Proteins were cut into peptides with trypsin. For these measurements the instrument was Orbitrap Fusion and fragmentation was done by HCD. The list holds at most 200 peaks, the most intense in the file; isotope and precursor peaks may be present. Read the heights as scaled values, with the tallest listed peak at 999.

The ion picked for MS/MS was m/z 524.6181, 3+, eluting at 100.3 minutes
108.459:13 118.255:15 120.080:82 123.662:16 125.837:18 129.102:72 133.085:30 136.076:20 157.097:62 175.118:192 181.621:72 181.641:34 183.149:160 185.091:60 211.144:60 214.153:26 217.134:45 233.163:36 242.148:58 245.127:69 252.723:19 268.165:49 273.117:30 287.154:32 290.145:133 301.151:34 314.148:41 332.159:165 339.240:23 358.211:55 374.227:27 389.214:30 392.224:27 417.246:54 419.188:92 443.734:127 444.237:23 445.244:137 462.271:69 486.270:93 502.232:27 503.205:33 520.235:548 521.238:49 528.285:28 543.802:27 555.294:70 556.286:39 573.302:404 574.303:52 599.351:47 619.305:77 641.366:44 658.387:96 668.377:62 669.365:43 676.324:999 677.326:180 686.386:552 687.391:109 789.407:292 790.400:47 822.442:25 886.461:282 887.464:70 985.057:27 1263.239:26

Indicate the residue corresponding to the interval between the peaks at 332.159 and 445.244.
The spacing comes out at 113.085. That corresponds to leucine or isoleucine (L/I), residue mass 113.084.

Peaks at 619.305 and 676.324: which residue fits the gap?
They sit 57.019 apart, and that matches glycine (G) (residue mass 57.021).

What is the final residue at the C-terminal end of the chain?
Arginine, R.

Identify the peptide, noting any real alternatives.
SPFIQIPLGVTEDR (99%)

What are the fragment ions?
676.32 -> y6, 686.39 -> b6, 520.24 -> y4, 573.30 -> b5, 789.41 -> y7, 886.46 -> y8, 175.12 -> y1, 677.33 -> y6 isotope, 332.16 -> b3, 183.15 -> internal-IP-CO, 445.24 -> b4, 290.15 -> y2, 443.73 -> y8 2+, 687.39 -> b6 isotope, 658.39 -> a6, 486.27 -> internal-PFIQ, 419.19 -> y3, 120.08 -> immonium F, 619.31 -> y5, 555.29 -> b5-H2O, 887.46 -> y8 isotope, 245.13 -> internal-PF, 157.10 -> a2, 668.38 -> b6-H2O, 211.14 -> internal-IP, 185.09 -> b2, 242.15 -> internal-IQ, 358.21 -> internal-PFI, 417.25 -> a4, 574.30 -> b5 isotope, 268.17 -> internal-PLG, 521.24 -> y4 isotope, 599.35 -> internal-PFIQI, 217.13 -> internal-PF-CO, 669.37 -> b6-NH3, 314.15 -> b3-H2O, 301.15 -> y5-H2O 2+, 503.21 -> y4-NH3, 273.12 -> y2-NH3, 389.21 -> internal-FIQ, 214.15 -> internal-IQ-CO, 444.24 -> y8 2+ isotope

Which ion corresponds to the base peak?
The identity of the m/z 676.324 peak is y6: the last 6 residues (GVTEDR), charge 1+.

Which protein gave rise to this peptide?
Magnesium-chelatase subunit ChlD, chloroplastic (CHLD, Q9SJE1), residues 175 to 188 (other genes whose proteins hold it: 2).

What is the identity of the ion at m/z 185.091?
m/z 185.091 represents b2, namely the first 2 residues (SP), charge 1+.

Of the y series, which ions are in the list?
y1, y2, y3, y4, y5, y6, y7 and y8.